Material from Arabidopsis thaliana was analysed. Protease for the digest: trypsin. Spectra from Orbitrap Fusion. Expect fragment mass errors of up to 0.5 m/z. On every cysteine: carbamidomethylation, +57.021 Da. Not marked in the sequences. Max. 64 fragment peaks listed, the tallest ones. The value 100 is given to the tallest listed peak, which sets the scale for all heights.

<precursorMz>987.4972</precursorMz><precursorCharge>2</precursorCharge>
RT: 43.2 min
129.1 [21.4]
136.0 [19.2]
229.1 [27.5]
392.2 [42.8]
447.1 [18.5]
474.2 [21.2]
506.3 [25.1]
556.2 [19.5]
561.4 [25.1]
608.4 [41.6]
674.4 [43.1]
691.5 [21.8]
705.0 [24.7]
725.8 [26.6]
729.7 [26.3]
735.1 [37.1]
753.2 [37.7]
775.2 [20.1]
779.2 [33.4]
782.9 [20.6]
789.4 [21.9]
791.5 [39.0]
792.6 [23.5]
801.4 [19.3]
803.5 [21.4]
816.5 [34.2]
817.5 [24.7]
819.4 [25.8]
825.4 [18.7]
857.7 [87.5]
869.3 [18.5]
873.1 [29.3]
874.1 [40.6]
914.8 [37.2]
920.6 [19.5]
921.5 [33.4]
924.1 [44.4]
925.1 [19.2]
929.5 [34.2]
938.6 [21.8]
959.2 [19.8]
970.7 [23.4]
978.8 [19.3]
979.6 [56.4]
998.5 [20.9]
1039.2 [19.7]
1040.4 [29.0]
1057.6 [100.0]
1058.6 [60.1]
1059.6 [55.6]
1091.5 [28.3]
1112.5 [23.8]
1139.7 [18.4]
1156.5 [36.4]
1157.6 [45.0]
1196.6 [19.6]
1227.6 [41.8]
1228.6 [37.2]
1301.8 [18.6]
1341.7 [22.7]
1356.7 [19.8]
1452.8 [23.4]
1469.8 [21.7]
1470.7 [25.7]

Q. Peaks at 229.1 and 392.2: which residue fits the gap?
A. Gap of 163.1 observed, consistent with residue mass 163.1 for tyrosine (Y).

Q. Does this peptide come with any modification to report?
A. No, none to report.

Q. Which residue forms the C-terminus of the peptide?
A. It is lysine (K).

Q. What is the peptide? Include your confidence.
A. {"DLYINQAVHMDISGNRK": "confident"}

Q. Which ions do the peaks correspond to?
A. 1057.6 [y9] | 1058.6 [y9 M+1] | 674.4 [y6] | 392.2 [b3] | 1227.6 [y11] | 1228.6 [y11 M+1] | 1156.5 [y10] | 1040.4 [y9-NH3] | 229.1 [b2] | 561.4 [y5] | 1452.8 [y13-NH3] | 789.4 [y7] | 1469.8 [y13] | 129.1 [y1-H2O] | 474.2 [y4] | 782.9 [y14-H2O 2+] | 920.6 [y8] | 978.8 [prec-H2O 2+] | 801.4 [b7-NH3] | 136.0 [imm Y]

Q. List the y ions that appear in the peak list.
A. y4, y5, y6, y7, y8, y9, y10, y11 and y13.

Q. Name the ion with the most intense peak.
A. The signal at m/z 1057.6 corresponds to y9, namely the last 9 residues (HMDISGNRK), charge 1+.

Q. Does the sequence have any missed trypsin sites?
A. Cleavage did not occur after R16; the total is 1.